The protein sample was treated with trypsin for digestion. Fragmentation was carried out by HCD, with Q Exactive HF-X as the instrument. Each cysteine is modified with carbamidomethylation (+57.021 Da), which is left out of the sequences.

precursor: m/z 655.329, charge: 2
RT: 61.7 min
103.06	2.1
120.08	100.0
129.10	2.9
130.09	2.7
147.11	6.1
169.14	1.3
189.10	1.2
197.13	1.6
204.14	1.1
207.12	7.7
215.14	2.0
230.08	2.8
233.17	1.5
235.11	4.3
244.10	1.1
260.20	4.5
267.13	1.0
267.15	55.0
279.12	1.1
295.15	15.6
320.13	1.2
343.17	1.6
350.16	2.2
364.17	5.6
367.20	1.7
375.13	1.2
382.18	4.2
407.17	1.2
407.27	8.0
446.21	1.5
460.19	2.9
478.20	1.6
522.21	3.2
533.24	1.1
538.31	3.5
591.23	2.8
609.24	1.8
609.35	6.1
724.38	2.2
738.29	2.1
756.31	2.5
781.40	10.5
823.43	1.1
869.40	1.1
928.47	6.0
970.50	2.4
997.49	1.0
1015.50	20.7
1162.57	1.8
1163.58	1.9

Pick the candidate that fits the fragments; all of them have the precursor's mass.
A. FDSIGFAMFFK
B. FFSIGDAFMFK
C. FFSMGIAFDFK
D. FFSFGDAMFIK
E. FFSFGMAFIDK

D fits best.

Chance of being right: 0.99
Identified fragments: 120.08 (immonium F), 267.15 (a2), 1015.50 (y9), 295.15 (b2), 781.40 (y7), 407.27 (y3), 207.12 (internal-FS-28), 147.11 (y1), 609.35 (y5), 928.47 (y8), 364.17 (b3-18), 260.20 (y2), 235.11 (internal-FS), 382.18 (b3), 538.31 (y4), 129.10 (y1-18), 130.09 (y1-17), 350.16 (internal-AMF), 724.38 (y6), 1163.58 (y10 isotope), 1162.57 (y10), 320.13 (internal-FGD), 279.12 (internal-MF), 244.10 (internal-GDA), 997.49 (y9-18)